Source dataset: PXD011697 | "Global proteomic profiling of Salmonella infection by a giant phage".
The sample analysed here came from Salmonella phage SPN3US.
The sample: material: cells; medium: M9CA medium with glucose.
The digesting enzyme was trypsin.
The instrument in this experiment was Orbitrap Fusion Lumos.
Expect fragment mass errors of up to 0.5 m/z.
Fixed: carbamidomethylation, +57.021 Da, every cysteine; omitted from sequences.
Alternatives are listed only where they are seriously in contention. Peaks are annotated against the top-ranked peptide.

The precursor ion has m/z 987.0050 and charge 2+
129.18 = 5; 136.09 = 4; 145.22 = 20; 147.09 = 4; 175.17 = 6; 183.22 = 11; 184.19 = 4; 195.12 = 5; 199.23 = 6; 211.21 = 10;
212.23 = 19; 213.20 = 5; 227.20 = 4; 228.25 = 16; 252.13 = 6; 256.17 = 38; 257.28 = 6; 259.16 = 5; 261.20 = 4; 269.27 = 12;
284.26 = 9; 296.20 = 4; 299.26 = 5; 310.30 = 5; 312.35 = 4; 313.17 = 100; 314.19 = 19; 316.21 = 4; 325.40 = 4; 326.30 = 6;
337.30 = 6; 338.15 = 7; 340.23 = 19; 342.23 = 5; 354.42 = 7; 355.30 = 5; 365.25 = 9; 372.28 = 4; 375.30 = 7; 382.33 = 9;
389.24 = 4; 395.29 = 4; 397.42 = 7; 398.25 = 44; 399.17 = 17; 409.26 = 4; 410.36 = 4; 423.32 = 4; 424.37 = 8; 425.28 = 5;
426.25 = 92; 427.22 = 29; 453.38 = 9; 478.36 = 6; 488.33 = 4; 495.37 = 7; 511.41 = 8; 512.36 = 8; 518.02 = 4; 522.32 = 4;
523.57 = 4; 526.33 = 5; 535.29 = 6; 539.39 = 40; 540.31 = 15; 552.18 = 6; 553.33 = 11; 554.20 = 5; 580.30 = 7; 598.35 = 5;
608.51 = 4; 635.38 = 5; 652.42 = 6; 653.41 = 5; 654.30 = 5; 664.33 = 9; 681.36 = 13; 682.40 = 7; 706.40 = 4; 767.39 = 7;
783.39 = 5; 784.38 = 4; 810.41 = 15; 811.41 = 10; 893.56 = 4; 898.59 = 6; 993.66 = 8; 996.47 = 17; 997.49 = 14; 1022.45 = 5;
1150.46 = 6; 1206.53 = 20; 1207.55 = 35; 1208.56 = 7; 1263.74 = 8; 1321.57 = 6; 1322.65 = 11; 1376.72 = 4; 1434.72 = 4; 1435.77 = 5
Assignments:
313.17 → b3
426.25 → b4
398.25 → a4
539.39 → b5
256.17 → b2
427.22 → b4 iso1
1206.53 → y9
996.47 → y7
228.25 → a2
540.31 → b5 iso1
810.41 → y6
681.36 → y5
553.33 → y4
664.33 → y5-NH3
424.37 → y3
511.41 → a5
682.40 → y5 iso1
767.39 → b7
652.42 → b6
1321.57 → y10
535.29 → y4-H2O
635.38 → b6-NH3
129.18 → y1-H2O
554.20 → y4 iso1
310.30 → y2
409.26 → b4-NH3
136.09 → imm Y
147.09 → y1
522.32 → b5-NH3
296.20 → b3-NH3
1434.72 → y11
Top candidate: [+26.0157]-TQGLLLDPIWEQENYK, probability 0.90
Modified residues: an acetaldehyde adduct on the N-terminus
Calculated mass: 1971.9942 Da
Matched intensity: 52%
Source protein: Putative major capsid protein (SPN3US_0075, G5DEG8)
Protein positions: 448-463
Observed mass: 1971.995 Da